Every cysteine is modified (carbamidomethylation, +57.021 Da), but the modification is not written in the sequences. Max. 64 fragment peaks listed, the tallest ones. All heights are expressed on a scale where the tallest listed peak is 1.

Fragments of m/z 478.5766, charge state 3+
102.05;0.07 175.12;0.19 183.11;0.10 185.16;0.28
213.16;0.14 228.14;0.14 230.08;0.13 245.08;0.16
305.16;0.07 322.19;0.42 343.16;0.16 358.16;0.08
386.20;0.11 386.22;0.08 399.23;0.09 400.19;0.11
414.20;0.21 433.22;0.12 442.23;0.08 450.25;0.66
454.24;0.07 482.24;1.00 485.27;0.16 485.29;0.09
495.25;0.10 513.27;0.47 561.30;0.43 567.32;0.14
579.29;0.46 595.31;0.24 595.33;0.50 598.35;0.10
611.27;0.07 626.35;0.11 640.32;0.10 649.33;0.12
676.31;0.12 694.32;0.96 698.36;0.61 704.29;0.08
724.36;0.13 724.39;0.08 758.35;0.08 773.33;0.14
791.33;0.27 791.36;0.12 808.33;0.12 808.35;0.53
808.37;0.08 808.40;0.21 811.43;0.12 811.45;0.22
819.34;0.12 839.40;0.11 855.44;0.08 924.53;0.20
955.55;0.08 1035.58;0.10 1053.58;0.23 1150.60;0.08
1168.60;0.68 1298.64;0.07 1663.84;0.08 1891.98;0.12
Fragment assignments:
y1	175.12
y2	322.19
y3	450.25
y4	579.29
y5	694.32
y6	808.35
y11²⁺	611.27
b2	213.16
b4	399.23
b6	513.27
b7	626.35
y2-NH3	305.16
y3-NH3	433.22
y5-H2O	676.31
y6-NH3	791.33
b6-H2O	495.25
a2	185.16
a7	598.35
internal GGL	228.14
internal DGG	230.08
internal LND	343.16
Imm-E	102.05
Likeliest peptide: IVADGGLNDEQFR, probability 99%
Elemental formula: C61H96N18O22
Theoretical neutral mass: 1432.6947 Da
Error: +9.3 ppm
Explained intensity: 42%
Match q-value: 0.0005
Precursor neutral mass: 1432.708 Da

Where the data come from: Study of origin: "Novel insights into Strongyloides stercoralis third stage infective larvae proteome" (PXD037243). The sample derives from Strongyloides stercoralis. Sample details: material: infective third-stage larvae (iL3); time: 3 days agar plate culture; extract: RapiGest SF in TEAB lysate, tryptic digest. Peptides were generated by digestion with trypsin. Which instrument? TripleTOF 5600.